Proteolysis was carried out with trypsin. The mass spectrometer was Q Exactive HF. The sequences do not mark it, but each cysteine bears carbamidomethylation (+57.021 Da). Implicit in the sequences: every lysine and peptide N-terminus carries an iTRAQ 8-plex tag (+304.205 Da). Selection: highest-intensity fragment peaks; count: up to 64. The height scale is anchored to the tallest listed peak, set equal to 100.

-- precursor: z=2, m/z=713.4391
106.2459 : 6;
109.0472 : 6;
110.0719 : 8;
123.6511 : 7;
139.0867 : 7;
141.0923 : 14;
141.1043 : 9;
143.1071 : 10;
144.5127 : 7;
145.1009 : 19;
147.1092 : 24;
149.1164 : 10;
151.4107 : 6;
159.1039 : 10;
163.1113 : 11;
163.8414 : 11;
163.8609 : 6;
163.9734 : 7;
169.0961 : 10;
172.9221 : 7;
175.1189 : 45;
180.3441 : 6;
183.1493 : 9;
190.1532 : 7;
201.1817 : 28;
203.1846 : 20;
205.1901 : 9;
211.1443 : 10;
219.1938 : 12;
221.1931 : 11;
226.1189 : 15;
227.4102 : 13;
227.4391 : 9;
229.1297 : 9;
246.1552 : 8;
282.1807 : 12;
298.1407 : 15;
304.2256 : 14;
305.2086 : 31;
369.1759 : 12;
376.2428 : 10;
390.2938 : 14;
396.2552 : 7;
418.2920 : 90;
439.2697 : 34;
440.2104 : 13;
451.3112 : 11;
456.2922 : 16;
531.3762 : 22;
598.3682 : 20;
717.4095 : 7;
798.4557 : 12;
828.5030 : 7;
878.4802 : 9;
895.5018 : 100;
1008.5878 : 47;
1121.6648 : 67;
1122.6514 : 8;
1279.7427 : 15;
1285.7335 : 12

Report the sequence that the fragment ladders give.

The precursor appears at m/z 713.4391 with charge 2+; its neutral mass is 1424.864 Da.

y-ion series, C-terminus onward, starting at 19.018 (water plus a proton):
y1 175.1189: +156.1011 = R
y2 246.1552: +71.0363 = A
y4 456.2922: +210.1370 = possibly L/I + P
y6 598.3682: +142.0760 = possibly A + A
y8 798.4557: +200.0875 = possibly A + E
y9 895.5018: +97.0461 = P
y10 1008.5878: +113.0860 = L/I
Difference between MH+ and the last y ion: 417.28 = L/I with the terminal +304.21

For the b series, read from the N-terminus and start from a proton (1.007):
b1 418.2920: +417.2847 = L/I with the terminal +304.21
b2 531.3762: +113.0842 = L/I
b? 828.5030: +297.1268 = unidentified residues

That gives LLP[200.0875][142.0760][210.1370]AR; these steps do not settle the rest. Leu and Ile weigh the same, so both are written L.

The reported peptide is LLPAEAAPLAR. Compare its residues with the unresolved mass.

200.0875 = AE (calculated 200.080)
142.0760 = AA (calculated 142.074)
210.1370 = PL (calculated 210.137)
Its calculated mass is 1424.866 Da, and the precursor gives 1424.864.

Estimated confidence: 99%
Fragment annotation:
169.0961,int. PA
175.1189,y1
183.1493,int. LP-28
211.1443,int. LP
229.1297,y2-17
246.1552,y2
282.1807,int. LPA
298.1407,int. PAE
369.1759,int. PAEA
418.2920,b1
439.2697,y4-17
440.2104,int. PAEAA
456.2922,y4
531.3762,b2
598.3682,y6
798.4557,y8
828.5030,b5
878.4802,y9-17
895.5018,y9
1008.5878,y10